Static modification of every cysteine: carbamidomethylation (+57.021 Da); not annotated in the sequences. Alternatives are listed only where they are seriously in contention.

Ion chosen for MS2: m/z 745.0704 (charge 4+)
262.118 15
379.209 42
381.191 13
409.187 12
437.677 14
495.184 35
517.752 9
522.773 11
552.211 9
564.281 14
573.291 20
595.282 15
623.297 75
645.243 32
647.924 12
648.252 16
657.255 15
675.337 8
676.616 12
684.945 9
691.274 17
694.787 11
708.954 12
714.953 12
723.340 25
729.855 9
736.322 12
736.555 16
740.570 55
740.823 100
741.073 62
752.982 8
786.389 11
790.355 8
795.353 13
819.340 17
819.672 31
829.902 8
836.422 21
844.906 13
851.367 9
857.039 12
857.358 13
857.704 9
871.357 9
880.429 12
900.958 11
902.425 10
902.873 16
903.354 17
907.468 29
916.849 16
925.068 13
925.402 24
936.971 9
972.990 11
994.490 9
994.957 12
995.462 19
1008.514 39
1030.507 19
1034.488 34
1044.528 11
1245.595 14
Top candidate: GFGFIAQDDGGADVFCHHTAIQTDGFR and a calcium ion in place of two protons (+37.947 Da), position not fixed by the fragments [90%]
Source protein: Cold-shock protein CspA (cspA, Q1DBV4)
Taxon: Myxococcus xanthus
Neutral mass: 2976.252 Da
Assigned peaks: {"740.823": "p-NH3^4", "741.073": "p-NH3^4+i", "740.570": "p-H2O^4", "379.209": "y3", "1008.514": "y9", "819.672": "y22^3+i", "907.468": "y8", "723.340": "y6", "925.402": "y25^3+i", "836.422": "y7", "573.291": "y10^2", "995.462": "y18^2+i", "819.340": "y22^3", "916.849": "b17^2", "262.118": "b3", "657.255": "b18^3", "595.282": "y5", "564.281": "y10-H2O^2", "844.906": "y14^2", "795.353": "y13^2", "381.191": "a4", "925.068": "y25^3", "409.187": "b4", "857.039": "y23^3", "994.957": "y18^2", "902.425": "y15^2", "752.982": "y20^3"}

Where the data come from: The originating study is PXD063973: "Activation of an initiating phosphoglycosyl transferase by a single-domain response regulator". Sample origin: Myxococcus xanthus DK 1622. Conditions of this sample: strain: DK1622 background; material: cells. Protease: trypsin. Precursors were fragmented using HCD; instrument: Orbitrap Exploris 480.